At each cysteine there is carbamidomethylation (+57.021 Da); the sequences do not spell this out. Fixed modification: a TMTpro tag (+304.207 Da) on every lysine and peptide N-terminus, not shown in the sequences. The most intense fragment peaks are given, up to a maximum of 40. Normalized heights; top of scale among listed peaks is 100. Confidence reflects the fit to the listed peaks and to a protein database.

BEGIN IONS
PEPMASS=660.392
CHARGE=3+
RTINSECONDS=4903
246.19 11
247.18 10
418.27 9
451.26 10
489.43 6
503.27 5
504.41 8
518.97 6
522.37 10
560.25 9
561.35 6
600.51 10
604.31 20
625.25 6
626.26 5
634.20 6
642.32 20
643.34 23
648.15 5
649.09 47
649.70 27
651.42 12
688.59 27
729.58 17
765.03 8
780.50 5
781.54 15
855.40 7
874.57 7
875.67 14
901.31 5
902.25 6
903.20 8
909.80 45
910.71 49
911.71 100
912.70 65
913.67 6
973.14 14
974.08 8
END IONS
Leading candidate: LADKYEEAK (prob. 0.99)
Modifications: only the fixed ones
Monoisotopic mass: 1978.1557 Da
Cleavages seen: 8 of 8
Protein: Nuclear pore complex protein Nup88 (NUP88, Q99567)
Location: 622-630
Species: Homo sapiens
Measured neutral mass: 1978.154 Da
Fragment ions:
m/z 451.26: y(1)
m/z 522.37: y(2)
m/z 651.42: y(3)
m/z 780.50: y(4)
m/z 688.59: y(6)++
m/z 781.54: y(8)++
m/z 418.27: b(1)
m/z 489.43: b(2)
m/z 604.31: b(3)
m/z 518.97: b(4)++
m/z 600.51: b(5)++
m/z 729.58: b(7)++
m/z 765.03: b(8)++
m/z 504.41: y(2)-H2O

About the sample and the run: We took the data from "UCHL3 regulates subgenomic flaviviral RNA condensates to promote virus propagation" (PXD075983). The sample was obtained from Homo sapiens. The proteins underwent trypsin digestion. Instrument: Q Exactive HF; fragmentation: CID. Fragment m/z values are accurate only to about 0.5.